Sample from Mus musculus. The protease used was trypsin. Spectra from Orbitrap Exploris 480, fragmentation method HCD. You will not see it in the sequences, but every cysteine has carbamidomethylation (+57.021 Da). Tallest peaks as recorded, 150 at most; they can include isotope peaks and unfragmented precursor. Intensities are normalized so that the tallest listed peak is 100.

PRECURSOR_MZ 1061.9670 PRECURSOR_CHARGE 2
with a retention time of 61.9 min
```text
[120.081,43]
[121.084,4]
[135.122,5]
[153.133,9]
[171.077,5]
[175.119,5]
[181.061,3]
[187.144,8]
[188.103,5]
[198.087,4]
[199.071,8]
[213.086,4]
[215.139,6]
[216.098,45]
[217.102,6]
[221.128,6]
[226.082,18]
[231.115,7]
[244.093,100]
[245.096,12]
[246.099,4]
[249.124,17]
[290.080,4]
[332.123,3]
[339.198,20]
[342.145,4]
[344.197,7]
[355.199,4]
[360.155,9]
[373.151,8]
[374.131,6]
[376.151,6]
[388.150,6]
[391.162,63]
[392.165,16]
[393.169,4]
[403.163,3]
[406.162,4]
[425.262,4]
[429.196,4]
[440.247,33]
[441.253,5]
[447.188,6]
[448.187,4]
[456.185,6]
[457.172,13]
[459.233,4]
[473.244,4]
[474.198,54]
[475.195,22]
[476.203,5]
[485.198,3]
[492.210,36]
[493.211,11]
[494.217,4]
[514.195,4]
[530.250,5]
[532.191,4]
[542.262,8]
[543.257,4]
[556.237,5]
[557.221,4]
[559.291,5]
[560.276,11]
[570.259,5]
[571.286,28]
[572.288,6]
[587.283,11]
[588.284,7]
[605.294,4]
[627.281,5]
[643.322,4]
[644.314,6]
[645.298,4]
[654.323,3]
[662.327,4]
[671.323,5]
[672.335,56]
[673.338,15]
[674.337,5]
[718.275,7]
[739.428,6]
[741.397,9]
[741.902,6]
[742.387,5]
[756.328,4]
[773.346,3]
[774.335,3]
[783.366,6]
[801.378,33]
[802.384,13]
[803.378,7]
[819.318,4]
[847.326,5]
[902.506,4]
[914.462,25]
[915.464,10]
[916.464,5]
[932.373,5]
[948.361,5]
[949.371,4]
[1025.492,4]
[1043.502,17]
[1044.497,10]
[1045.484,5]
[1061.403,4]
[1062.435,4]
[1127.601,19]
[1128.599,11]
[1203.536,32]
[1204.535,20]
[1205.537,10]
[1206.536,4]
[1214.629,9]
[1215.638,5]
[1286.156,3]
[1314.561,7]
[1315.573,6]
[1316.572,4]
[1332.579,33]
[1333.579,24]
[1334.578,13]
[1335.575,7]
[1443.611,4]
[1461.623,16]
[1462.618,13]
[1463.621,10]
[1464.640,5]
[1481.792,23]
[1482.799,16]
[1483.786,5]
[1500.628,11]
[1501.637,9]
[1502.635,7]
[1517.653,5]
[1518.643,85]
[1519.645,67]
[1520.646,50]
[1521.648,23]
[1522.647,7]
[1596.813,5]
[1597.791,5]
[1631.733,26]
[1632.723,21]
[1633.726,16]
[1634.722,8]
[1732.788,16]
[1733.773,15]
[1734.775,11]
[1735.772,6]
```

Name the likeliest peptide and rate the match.
1. NEFTLGEECELETMTGEK(+6) | 99%

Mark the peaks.
120.081,imm F
121.084,imm F isotope
135.122,y1-18
153.133,y1
187.144,internal TL-28
215.139,internal TL
216.098,a2
217.102,a2 isotope
221.128,internal FT-28
226.082,b2-18
231.115,internal FT-18
244.093,b2
245.096,b2 isotope
246.099,b2 2nd isotope
249.124,internal FT
290.080,internal EC
339.198,y3
373.151,b3-18
374.131,b3-17
391.162,b3
392.165,b3 isotope
393.169,b3 2nd isotope
403.163,internal CEL
429.196,internal LGEE
440.247,y4
441.253,y4 isotope
474.198,b4-18
492.210,b4
493.211,b4 isotope
494.217,b4 2nd isotope
571.286,y5
572.288,y5 isotope
587.283,b5-18
588.284,b5-18 isotope
605.294,b5
654.323,y6-18
672.335,y6
673.338,y6 isotope
674.337,y6 2nd isotope
773.346,b7-18
774.335,b7-17
783.366,y7-18
801.378,y7
802.384,y7 isotope
914.462,y8
915.464,y8 isotope
916.464,y8 2nd isotope
1025.492,y9-18
1043.502,y9
1044.497,y9 isotope
1203.536,y10
1204.535,y10 isotope
1205.537,y10 2nd isotope
1206.536,y10 3rd isotope
1314.561,y11-18
1315.573,y11-18 isotope
1316.572,y11-18 2nd isotope
1332.579,y11
1333.579,y11 isotope
1334.578,y11 2nd isotope
1335.575,y11 3rd isotope
1443.611,y12-18
1461.623,y12
1462.618,y12 isotope
1463.621,y12 2nd isotope
1500.628,y13-18
1501.637,y13-18 isotope
1502.635,y13-18 2nd isotope
1518.643,y13
1519.645,y13 isotope
1520.646,y13 2nd isotope
1521.648,y13 3rd isotope
1631.733,y14
1632.723,y14 isotope
1633.726,y14 2nd isotope
1634.722,y14 3rd isotope
1732.788,y15

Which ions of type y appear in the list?
y1, y3, y4, y5, y6, y7, y8, y9, y10, y11, y12, y13, y14 and y15.

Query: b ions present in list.
b2, b3, b4 and b5.

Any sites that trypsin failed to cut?
Zero missed sites.

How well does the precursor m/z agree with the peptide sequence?
Theoretical m/z 1061.9662; mass error +0.8 ppm.